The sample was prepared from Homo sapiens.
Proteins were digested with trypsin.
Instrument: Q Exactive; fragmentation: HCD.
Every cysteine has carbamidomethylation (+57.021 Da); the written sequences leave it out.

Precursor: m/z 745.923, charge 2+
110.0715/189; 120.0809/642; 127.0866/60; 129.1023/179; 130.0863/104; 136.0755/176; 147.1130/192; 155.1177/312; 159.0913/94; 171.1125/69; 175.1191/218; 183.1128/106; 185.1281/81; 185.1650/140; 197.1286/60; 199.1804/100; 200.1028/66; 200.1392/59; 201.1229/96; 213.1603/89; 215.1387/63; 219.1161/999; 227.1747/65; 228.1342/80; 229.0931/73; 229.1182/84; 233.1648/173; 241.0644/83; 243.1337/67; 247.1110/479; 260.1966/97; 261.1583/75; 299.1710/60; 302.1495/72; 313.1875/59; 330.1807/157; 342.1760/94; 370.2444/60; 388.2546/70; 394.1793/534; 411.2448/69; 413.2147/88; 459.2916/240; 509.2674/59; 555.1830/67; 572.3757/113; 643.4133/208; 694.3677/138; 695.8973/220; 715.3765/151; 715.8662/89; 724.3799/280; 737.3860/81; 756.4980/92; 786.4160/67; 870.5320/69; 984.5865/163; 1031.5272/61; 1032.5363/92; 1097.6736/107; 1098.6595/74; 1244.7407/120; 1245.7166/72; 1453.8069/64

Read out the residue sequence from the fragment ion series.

Neutral mass 1489.831 Da (precursor m/z 745.923, 2+).

y series, C-terminal end first, starting from the mass of water plus a proton (19.018):
y1 147.1130: +128.0952 = K
y2 260.1966: +113.0836 = L/I
y3 388.2546: +128.0580 = Q
y4 459.2916: +71.0370 = A
y5 572.3757: +113.0841 = L/I
y6 643.4133: +71.0376 = A
y7 756.4980: +113.0847 = L/I
y8 870.5320: +114.0340 = N
y9 984.5865: +114.0545 = N
y10 1097.6736: +113.0871 = L/I
y11 1244.7407: +147.0671 = F
Gap between the last y ion and the whole peptide (MH+): 246.10 = a gap that fits M(+15.99) + V (order open)

b ions: N-terminus first, starting mass one proton (1.007):
b2 247.1110: +246.1037 = a gap that fits M(+15.99) + V (order open)
b3 394.1793: +147.0683 = F

Result: <gap 246.1037>FLNNLALAQLK, incomplete where a mass is shown. L = Leu or Ile.

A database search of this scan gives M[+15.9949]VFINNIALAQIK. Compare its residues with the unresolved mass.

The gap of 246.1037 is M[+15.9949]V, calculated 246.104.
Calculated mass 1489.833 Da; observed 1489.831 Da.

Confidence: 99%
Marked peaks: 219.1161 a2, 120.0809 immonium F, 394.1793 b3, 247.1110 b2, 459.2916 y4, 643.4133 y6, 147.1130 y1, 129.1023 y1-H2O, 233.1648 int. FI-CO, 984.5865 y9, 330.1807 b3-CH4SO, 1244.7407 y11, 572.3757 y5, 1097.6736 y10, 183.1128 b2-CH4SO, 130.0863 y1-NH3, 260.1966 y2, 342.1760 int. INN, 756.4980 y7, 413.2147 int. NNIA, 185.1281 int. IA, 228.1342 int. IN, 261.1583 int. FI, 229.0931 int. NN, 388.2546 y3, 870.5320 y8, 200.1028 int. AQ, 299.1710 int. NIA, 370.2444 y3-H2O, 200.1392 int. IN-CO, 313.1875 int. LAQ